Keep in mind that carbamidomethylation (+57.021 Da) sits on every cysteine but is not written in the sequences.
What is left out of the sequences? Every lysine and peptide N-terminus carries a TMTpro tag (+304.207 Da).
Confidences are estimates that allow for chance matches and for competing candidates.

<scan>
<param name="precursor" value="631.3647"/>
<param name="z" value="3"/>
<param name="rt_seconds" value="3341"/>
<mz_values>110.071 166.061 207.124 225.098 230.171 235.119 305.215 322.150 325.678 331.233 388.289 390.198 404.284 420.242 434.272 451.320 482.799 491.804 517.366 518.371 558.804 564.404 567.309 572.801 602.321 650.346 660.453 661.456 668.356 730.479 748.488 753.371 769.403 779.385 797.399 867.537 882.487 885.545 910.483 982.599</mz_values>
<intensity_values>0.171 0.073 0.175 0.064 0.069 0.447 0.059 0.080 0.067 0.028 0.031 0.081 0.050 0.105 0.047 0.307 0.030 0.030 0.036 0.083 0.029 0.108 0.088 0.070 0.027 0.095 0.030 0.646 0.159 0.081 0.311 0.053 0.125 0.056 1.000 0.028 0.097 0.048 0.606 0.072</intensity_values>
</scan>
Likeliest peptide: DFTELPHSPLK [99%]
Precursor mass error: +1.2 ppm | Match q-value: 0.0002 | Protein match: WD repeat, SAM and U-box domain-containing protein 1 (WDSUB1, Q8N9V3) | Protein positions: 41-51 | Protein's organism: Homo sapiens
Labelled peaks: 110.071 imm H | 207.124 int(PH-CO) | 225.098 int(HS) | 235.119 int(PH) | 305.215 cleaved tag | 322.150 int(PHS) | 331.233 y3++ | 420.242 b1+ | 434.272 y5-H2O++ | 451.320 y1+ | 482.799 y6-H2O++ | 491.804 y6++ | 564.404 y2+ | 567.309 b2+ | 572.801 b7++ | 650.346 b3-H2O+ | 661.456 y3+ | 668.356 b3+ | 730.479 y4-H2O+ | 748.488 y4+ | 769.403 a4+ | 779.385 b4-H2O+ | 797.399 b4+ | 867.537 y5-H2O+ | 882.487 a5+ | 885.545 y5+ | 910.483 b5+ | 982.599 y6+

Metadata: organism=Homo sapiens. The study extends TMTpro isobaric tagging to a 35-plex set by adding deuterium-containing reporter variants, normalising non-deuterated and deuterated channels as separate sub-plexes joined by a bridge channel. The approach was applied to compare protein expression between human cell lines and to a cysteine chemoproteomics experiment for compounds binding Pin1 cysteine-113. Sample details: material: cells. Proteolytic enzyme: trypsin. Fragmentation: HCD.